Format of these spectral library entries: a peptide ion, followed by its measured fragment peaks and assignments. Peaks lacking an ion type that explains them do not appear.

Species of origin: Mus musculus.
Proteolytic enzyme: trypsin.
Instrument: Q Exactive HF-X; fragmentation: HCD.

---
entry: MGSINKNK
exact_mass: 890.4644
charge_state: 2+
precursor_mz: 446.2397
msms:
- [84.082, 32, "imm(K-17)"]
- [86.097, 15, "imm(L/I)"]
- [87.056, 5, "imm(N)"]
- [104.053, 100, "imm(M)"]
- [129.103, 66, "y(1)-18"]
- [130.087, 16, "y(1)-17"]
- [147.113, 27, "y(1)"]
- [161.074, 12, "a(2)"]
- [189.070, 27, "b(2)"]
- [243.146, 16, "y(2)-18"]
- [244.129, 5, "y(2)-17"]
- [258.092, 6, "b(3)-18"]
- [261.156, 24, "y(2)"]
- [276.102, 14, "b(3)"]
- [343.204, 5, "y(6)-18^2"]
- [352.209, 16, "y(6)^2"]
- [371.718, 6, "y(7)-18^2"]
- [380.720, 28, "y(7)^2"]
- [389.252, 5, "y(3)"]
- [437.239, 15, "precursor-18^2"]
- [503.295, 17, "y(4)"]
- [616.380, 6, "y(5)"]
- [703.411, 6, "y(6)"]
- [760.431, 17, "y(7)"]
Posterior probability: 0.99

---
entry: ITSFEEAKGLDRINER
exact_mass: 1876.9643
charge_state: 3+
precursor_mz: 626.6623
msms:
- [175.119, 20, "y(1)"]
- [187.144, 27, "a(2)"]
- [197.128, 9, "b(2)-18"]
- [215.139, 21, "b(2)"]
- [284.161, 8, "b(3)-18"]
- [486.767, 8, "y(8)^2"]
- [555.284, 15, "y(14)^3"]
- [586.337, 15, "y(10)^2"]
- [588.968, 13, "y(15)^3"]
- [650.854, 22, "y(11)^2"]
- [706.363, 6, "y(12)-18^2"]
- [715.375, 33, "y(12)^2"]
- [788.909, 33, "y(13)^2"]
- [823.416, 7, "y(14)-18^2"]
- [823.914, 13, "y(14)-17^2"]
- [832.424, 100, "y(14)^2"]
- [874.438, 8, "y(15)-17^2"]
- [882.947, 65, "y(15)^2"]
- [945.466, 8, "b(9)-18"]
Posterior probability: 0.99

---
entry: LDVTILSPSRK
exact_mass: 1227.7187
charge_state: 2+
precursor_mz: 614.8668
msms:
- [86.097, 100, "imm(L/I)"]
- [129.102, 71, "y(1)-18"]
- [130.086, 52, "y(1)-17"]
- [147.113, 51, "y(1)"]
- [201.123, 22, "a(2)"]
- [229.118, 34, "b(2)"]
- [328.186, 14, "b(3)"]
- [411.223, 37, "b(4)-18"]
- [429.235, 25, "b(4)"]
- [487.299, 28, "y(4)"]
- [524.309, 14, "b(5)-18"]
- [542.316, 9, "b(5)"]
- [574.330, 62, "y(5)"]
- [687.415, 79, "y(6)"]
- [800.502, 24, "y(7)"]
- [901.549, 28, "y(8)"]
Posterior probability: 0.99